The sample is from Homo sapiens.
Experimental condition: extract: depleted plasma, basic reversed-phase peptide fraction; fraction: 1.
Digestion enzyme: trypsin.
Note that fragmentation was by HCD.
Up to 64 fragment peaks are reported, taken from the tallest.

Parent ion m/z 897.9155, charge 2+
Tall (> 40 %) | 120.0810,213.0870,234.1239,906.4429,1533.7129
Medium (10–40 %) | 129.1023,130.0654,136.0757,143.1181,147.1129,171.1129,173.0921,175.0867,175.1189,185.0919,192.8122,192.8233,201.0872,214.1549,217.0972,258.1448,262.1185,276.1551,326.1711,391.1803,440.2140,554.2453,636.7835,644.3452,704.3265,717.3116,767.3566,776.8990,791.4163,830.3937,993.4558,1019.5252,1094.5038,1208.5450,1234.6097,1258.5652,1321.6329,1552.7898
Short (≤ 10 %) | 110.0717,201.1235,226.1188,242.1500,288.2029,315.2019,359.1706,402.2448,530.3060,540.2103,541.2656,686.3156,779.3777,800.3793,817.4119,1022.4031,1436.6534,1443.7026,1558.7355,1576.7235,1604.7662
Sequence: NFPDLNTYIYYN(+0.98)EK
Probability: 0.99
Not ruled out: none
Formula: C84H115N17O27
Calculated monoisotopic mass: 1793.8148 Da
Error: +0.9 ppm
Taxon: Homo sapiens
Order not shown by the fragments: N1-F2
Annotated peaks: 120.0810 is Imm-F; 129.1023 is y1-H2O; 136.0757 is Imm-Y; 147.1129 is y1; 185.0919 is internal PD-CO; 213.0870 is internal PD; 234.1239 is a2; 258.1448 is y2-H2O; 262.1185 is b2; 276.1551 is y2; 326.1711 is internal PDL; 359.1706 is b3; 391.1803 is y3; 440.2140 is internal PDLN; 541.2656 is internal TYIY; 554.2453 is y4; 704.3265 is internal PDLNTY; 717.3116 is y5; 767.3566 is y12^2+; 830.3937 is y6; 993.4558 is y7; 1094.5038 is y8; 1208.5450 is y9; 1321.6329 is y10; 1436.6534 is y11; 1533.7129 is y12